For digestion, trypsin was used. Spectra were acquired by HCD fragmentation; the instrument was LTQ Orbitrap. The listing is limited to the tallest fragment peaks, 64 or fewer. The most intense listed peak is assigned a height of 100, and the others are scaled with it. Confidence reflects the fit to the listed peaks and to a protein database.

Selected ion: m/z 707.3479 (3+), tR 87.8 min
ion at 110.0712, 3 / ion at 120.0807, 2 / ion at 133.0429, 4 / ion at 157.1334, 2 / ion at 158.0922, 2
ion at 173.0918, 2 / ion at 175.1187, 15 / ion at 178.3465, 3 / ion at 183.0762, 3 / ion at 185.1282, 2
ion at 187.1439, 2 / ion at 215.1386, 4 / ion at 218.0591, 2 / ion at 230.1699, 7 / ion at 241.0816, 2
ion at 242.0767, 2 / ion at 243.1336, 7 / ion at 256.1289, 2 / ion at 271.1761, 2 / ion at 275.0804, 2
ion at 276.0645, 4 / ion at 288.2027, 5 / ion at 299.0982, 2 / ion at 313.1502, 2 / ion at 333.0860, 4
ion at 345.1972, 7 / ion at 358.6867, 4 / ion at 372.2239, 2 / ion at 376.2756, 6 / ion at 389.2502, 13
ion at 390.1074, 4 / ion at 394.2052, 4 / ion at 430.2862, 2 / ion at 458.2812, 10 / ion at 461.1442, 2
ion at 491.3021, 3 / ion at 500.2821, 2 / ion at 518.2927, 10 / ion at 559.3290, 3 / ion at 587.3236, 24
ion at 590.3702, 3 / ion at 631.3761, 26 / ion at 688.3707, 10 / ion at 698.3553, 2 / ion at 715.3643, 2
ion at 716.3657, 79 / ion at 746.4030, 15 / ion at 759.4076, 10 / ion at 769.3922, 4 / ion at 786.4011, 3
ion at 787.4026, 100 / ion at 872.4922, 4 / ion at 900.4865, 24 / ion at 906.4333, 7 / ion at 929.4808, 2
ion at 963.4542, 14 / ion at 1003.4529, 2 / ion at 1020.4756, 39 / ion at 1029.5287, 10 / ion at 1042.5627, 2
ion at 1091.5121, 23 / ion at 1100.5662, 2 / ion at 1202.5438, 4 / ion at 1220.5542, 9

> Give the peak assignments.
175.12 → y1 +R
288.20 → y2 +L
389.25 → y3 +T
518.29 → y4 +E
631.38 → y5 +L
746.40 → y6 +D
906.43 → y7 +C(cam)
963.45 → y8 +G
1020.48 → y9 +G
1091.51 → y10 +A
1220.55 → y11 +E
345.20 → b1 +(tmt)-D
458.28 → b2 +L
587.32 → b3 +E
716.37 → b4 +E
787.40 → b5 +A
900.49 → b6 +L
1029.53 → b7 +E
1100.57 → b8 +A
158.09 → y1-17
271.18 → y2-17
372.22 → y3-17
500.28 → y4-18
1003.45 → y9-17
1202.54 → y11-18
698.36 → b4-18
769.39 → b5-18
430.29 → a2
559.33 → a3
688.37 → a4
759.41 → a5
872.49 → a6
157.13 → internal AL-28
185.13 → internal AL
187.14 → internal TL-28
215.14 → internal TL
218.06 → internal GC(cam)
243.13 → internal LE
275.08 → internal GGC(cam)
276.06 → internal C(cam)D
333.09 → internal GC(cam)D
390.11 → internal GGC(cam)D
133.04 → C(cam) immonium
230.17 → cleaved tag

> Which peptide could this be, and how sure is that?
(tmt)-DLEEALEAGGC(cam)DLETLR
Est. probability: 0.99